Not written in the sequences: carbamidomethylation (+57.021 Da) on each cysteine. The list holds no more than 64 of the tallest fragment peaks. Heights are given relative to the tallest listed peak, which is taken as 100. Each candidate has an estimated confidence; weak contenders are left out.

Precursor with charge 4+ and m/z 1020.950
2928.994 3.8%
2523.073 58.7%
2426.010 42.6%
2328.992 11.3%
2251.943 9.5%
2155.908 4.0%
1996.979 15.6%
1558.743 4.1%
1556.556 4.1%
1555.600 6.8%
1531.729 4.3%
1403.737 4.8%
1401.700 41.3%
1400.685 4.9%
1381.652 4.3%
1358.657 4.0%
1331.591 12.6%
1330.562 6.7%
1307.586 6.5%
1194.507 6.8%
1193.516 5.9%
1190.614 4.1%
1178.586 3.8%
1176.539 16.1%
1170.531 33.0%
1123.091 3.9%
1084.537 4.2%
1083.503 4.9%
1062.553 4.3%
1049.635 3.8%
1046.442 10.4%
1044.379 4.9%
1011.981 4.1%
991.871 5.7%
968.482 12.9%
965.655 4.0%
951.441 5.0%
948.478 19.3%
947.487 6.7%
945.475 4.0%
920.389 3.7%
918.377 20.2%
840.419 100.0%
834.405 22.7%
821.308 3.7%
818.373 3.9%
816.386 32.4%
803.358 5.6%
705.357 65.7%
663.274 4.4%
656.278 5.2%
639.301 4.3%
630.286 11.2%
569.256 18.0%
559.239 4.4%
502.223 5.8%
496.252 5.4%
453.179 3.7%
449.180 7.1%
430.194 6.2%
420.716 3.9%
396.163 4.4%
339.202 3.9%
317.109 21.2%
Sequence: NSDIFTGVLYNGYNPPPGFCFDQFCSDQPIQDDPR (probable, 90%)
Formula: C181H254N46O59S2 | Backbone bonds with an ion: 15 of 34 | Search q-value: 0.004 | Protein: Alpha-mannosidase (NEMVEDRAFT_v1g244860, A7SFA1) | Residues: 227-261 | Neutral mass: 4079.771 Da | Order not fixed by the main ion series: N1-D3, F5-V8, Y10-N14, P17-D22, Q23-F24, P29-I30, D32-R35
Ions assigned:
mz,ion
317.109,b3
339.202,internal QPI
420.716,y7²⁺
430.194,b4
449.180,internal NGYN
502.223,y4
569.256,internal PIQDD
630.286,y5
803.358,y13²⁺
816.386,b8-H2O
834.405,b8
840.419,y7
947.487,b9
951.441,y8-NH3
968.482,y8
1083.503,y9
1170.531,y10
1330.562,y11
1558.743,b14
2328.992,y19
2426.010,y20
2523.073,y21

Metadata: Derived from Nematostella vectensis. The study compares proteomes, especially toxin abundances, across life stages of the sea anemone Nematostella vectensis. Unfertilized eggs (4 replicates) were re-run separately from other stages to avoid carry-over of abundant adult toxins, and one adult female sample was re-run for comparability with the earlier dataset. Protease: trypsin. Mass spectrometer used: Q Exactive. Fragment peaks have been charge-reduced to 1+ wherever their charge could be determined.